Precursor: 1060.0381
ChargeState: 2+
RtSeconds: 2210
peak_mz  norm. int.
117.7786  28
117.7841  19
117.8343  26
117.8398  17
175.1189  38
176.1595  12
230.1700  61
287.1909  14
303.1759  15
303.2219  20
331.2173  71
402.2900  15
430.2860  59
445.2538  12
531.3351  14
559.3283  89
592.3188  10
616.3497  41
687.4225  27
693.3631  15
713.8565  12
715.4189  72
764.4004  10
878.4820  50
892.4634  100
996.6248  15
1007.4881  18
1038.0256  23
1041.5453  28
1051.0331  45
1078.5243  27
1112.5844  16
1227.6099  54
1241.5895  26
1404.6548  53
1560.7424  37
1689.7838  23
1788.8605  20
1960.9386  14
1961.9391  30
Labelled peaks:
y9: 892.4634
b3: 559.3283
b5: 715.4189
b1: 331.2173
intact tag: 230.1700
b2: 430.2860
b9: 1227.6099
y13: 1404.6548
b6: 878.4820
prec-H2O++: 1051.0331
b4: 616.3497
y1: 175.1189
y15: 1560.7424
b7: 1041.5453
a5: 687.4225
y11: 1078.5243
y12: 1241.5895
y16: 1689.7838
y17: 1788.8605
a1: 303.2219
y10: 1007.4881
b8: 1112.5844
y7: 693.3631
a2: 402.2900
y3: 303.1759
a3: 531.3351
y5: 445.2538
y8: 764.4004
y6: 592.3188
Peptide call: (+229.16)-TVEGVYYADQATFAAGAR (high)
Elemental formula: C92[13C]4H144N23[15N]O30
Precursor error: +1.5 ppm
Explained intensity: 84%
Bonds covered: 15 of 17
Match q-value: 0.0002
Protein: Aminopeptidase (DQK91_10095, A0A6P1ZL25)
Residues: 245-262
Taxon: Oceanidesulfovibrio marinus

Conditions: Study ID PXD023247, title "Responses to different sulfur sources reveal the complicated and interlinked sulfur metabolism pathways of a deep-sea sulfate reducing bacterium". Sample: Oceanidesulfovibrio marinus. Experimental condition: run type: fraction series; strain: CS1; material: cells. Digestion was done with trypsin. Measured on Q Exactive Plus (HCD).